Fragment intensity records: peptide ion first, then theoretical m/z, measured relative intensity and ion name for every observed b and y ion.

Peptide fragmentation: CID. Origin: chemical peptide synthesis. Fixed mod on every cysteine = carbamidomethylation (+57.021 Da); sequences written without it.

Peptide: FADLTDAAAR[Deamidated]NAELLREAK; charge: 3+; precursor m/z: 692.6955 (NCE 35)
219.113 3 b2
334.140 7 b3
347.193 3 y3
447.224 5 b4
503.294 4 y4
548.271 4 b5
574.273 2 b11(2+)
600.838 3 y10(2+)
609.791 5 b12(2+)
616.378 3 y5
636.357 5 y11(2+)
663.298 5 b6
671.875 21 y12(2+)
674.312 13 b13(2+)
707.394 5 y13(2+)
729.462 3 y6
730.854 9 b14(2+)
764.908 17 y14(2+)
787.396 4 b15(2+)
805.373 1 b8
815.431 50 y15(2+)
858.504 2 y7
871.973 13 y16(2+)
876.410 1 b9
929.541 100 y8
929.968 16 b17(2+)
965.487 21 b18(2+)
1043.584 2 y9

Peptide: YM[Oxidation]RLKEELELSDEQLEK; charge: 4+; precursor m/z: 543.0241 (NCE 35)
259.153 3 y4(2+)
276.155 14 y2
311.106 1 b2
323.674 5 y5(2+)
354.697 2 b5(2+)
360.523 1 b8(3+)
381.187 24 y6(2+)
389.239 21 y3
403.538 22 b9(3+)
424.703 64 y7(2+)
441.232 78 b10(3+)
467.207 2 b3
470.243 100 b11(3+)
481.245 36 y8(2+)
483.739 3 b7(2+)
508.585 55 b12(3+)
517.298 27 y4
545.767 2 y9(2+)
551.599 9 b13(3+)
580.291 2 b4
594.286 28 b14(3+)
604.803 83 b9(2+)
631.980 30 b15(3+)
646.341 26 y5
661.345 64 b10(2+)
666.830 2 y11(2+)
669.342 22 y16(3+)
674.994 90 b16(3+)
704.861 41 b11(2+)
708.386 4 b5
731.351 1 y12(2+)
761.368 54 y6
762.374 48 b12(2+)
826.895 13 b13(2+)
848.400 40 y7
890.925 33 b14(2+)
947.467 7 b15(2+)
961.484 5 y8

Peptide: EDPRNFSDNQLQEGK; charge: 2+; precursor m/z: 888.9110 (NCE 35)
759.342 1 b6
766.876 100 y13(2+)
816.421 4 y7
961.401 1 b8